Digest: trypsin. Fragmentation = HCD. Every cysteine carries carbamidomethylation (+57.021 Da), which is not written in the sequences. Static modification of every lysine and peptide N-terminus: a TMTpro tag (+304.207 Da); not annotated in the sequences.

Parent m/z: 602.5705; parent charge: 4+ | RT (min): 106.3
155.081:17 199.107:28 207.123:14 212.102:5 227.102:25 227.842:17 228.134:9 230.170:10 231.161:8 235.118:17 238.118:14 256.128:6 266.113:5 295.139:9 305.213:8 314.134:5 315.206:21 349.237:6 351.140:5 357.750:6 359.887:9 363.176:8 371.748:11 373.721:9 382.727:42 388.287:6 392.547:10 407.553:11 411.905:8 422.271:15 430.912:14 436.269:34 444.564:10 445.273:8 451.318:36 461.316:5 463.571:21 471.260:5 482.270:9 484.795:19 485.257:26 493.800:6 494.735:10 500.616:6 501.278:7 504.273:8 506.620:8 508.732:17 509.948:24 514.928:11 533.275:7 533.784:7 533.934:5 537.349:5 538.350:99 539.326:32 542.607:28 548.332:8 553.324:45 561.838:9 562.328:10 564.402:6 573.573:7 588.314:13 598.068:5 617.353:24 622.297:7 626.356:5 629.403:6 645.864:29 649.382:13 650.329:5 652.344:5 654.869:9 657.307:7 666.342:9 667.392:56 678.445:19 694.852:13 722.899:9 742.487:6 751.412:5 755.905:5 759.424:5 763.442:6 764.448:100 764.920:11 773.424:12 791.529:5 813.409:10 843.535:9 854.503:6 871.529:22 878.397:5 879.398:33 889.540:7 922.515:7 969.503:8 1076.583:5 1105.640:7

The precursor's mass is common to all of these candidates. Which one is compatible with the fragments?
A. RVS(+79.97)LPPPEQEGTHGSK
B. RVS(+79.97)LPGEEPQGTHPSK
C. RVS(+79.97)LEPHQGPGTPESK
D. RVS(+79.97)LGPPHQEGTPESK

C
Ion types: b and y; matched: 4 for A, 4 for B, 17 for C and 11 for D.

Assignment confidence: firm
Fragment ions:
155.081 → int(GP)
199.107 → int(TP)
207.123 → int(PH-CO)
212.102 → int(GPG)
227.102 → int(EP)
231.161 → b1++
235.118 → int(PH)
238.118 → int(PGT-H2O)
256.128 → int(PGT)
305.213 → intact tag
314.134 → int(PES)
315.206 → b3-H3PO4++
363.176 → int(PHQ)
371.748 → b4-H3PO4++
373.721 → y4-H2O++
382.727 → y4++
436.269 → b5-H3PO4++
444.564 → b8+++
451.318 → y1+
461.316 → b1+
463.571 → b9+++
484.795 → b6-H3PO4++
485.257 → b5++
501.278 → y7-H2O++
514.928 → b11+++
533.784 → b6++
538.350 → y2+
553.324 → b7-H3PO4++
598.068 → precursor-H2O++++
617.353 → b8-H3PO4++
629.403 → b3-H3PO4+
645.864 → b9-H3PO4++
649.382 → y3-H2O+
666.342 → b8++
667.392 → y3+
694.852 → b9++
722.899 → b11-H3PO4++
742.487 → b4-H3PO4+
764.448 → y4+
773.424 → b12-H3PO4++
813.409 → b12-H2O++
871.529 → b5-H3PO4+
922.515 → y6+
969.503 → b5+
1076.583 → y8+
1105.640 → b7-H3PO4+